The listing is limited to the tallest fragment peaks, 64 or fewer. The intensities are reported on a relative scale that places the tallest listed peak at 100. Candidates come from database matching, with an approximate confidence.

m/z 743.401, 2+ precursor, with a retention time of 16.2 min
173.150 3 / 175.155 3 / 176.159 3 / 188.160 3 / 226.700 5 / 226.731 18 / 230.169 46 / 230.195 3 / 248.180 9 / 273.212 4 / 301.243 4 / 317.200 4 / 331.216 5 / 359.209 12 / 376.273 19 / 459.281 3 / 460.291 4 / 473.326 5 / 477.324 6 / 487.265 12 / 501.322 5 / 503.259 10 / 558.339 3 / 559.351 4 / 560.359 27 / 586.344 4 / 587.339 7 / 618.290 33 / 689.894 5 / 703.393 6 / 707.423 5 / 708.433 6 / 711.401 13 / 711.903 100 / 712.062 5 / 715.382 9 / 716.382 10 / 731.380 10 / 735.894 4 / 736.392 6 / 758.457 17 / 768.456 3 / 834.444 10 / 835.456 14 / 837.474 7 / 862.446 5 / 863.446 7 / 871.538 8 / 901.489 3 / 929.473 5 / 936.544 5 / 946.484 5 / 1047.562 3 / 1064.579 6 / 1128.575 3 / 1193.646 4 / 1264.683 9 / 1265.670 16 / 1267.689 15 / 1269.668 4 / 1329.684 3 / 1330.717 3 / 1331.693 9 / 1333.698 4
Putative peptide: (tmt)-EQVEFM(ox)TK(tmt)
Confidence in the match: 90%
Runners-up: nothing close
Modifications: a TMT 6/10/11-plex tag on the N-terminus, oxidation on M6 and a TMT 6/10/11-plex tag on K8
Monoisotopic mass: 1484.7951 Da
Explained intensity: 30%
Bond coverage: 7 of 7
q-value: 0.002
Observed mass: 1484.787 Da
Annotated peaks: 230.169 -> tag ion | 331.216 -> a1 | 359.209 -> b1 | 376.273 -> y1 | 459.281 -> a2 | 460.291 -> y2-NH3 | 477.324 -> y2 | 487.265 -> b2 | 558.339 -> a3 | 560.359 -> y3-CH4SO | 586.344 -> b3 | 707.423 -> y4-CH4SO | 711.401 -> prec-CH4SO 2+ | 715.382 -> b4 | 834.444 -> a5 | 862.446 -> b5

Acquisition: The sample was taken from Arabidopsis thaliana. Sample conditions: material: whole seedlings. Digestion was done with trypsin. Setup: Q Exactive, HCD.